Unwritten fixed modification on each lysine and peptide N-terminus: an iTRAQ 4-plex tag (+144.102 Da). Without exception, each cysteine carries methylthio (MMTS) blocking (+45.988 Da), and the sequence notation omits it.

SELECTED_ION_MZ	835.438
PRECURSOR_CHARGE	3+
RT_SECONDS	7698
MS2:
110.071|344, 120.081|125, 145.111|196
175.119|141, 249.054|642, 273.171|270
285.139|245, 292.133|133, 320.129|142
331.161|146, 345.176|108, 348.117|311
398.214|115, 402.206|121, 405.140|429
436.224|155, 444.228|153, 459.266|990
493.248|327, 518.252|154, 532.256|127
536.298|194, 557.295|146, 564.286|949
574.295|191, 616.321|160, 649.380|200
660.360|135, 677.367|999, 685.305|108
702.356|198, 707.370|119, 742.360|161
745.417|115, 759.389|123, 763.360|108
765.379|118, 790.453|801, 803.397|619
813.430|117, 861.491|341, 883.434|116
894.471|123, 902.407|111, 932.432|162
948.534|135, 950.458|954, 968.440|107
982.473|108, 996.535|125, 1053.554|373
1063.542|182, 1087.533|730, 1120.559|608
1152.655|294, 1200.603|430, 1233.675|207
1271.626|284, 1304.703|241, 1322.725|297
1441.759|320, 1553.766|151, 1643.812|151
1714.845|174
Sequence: QYGALLASDGLALHFTQDGVQR (0.99)
Modifications: only the fixed ones | Formula: C108[13C]3H174N31[15N]O34 | Backbone bonds with an ion: 19 of 21 | Taxon: Acidithiobacillus ferrooxidans | Residues whose order the peaks leave open: G19-Q21
Assignments:
- y1, 175.119
- y4, 459.266
- y5, 574.295
- y6, 702.356
- y7, 803.397
- y7++, 402.206
- y8, 950.458
- y9, 1087.533
- y10, 1200.603
- y11, 1271.626
- y13, 1441.759
- y15, 1643.812
- y16, 1714.845
- b1, 273.171
- b2, 436.224
- b3, 493.248
- b4, 564.286
- b5, 677.367
- b6, 790.453
- b7, 861.491
- b8, 948.534
- b9, 1063.542
- b10, 1120.559
- b11, 1233.675
- b12, 1304.703
- b5-NH3, 660.360
- a5, 649.380
- imm(H), 110.071
- imm(F), 120.081

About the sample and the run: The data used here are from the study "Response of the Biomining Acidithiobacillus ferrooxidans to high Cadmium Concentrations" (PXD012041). In terms of species, the sample is from Acidithiobacillus ferrooxidans ATCC 53993. The study asks how the biomining acidophile Acidithiobacillus ferrooxidans ATCC 53993 copes with high cadmium concentrations. Cells grown without cadmium, cells adapted to 100 mM CdSO4 and cells given a 60 min shock in 75 mM CdSO4 were compared by iTRAQ 4-plex quantitative proteomics. The three labelled samples were pooled into one mix, which was injected three times as technical replicates. Sample details: strain: ATCC 53993; material: cells; itraq mix: control (114), adapted to 100 mM CdSO4 (115), 60 min shock in 75 mM CdSO4 (116). Cleavage enzyme: trypsin. Instrument = TripleTOF 5600.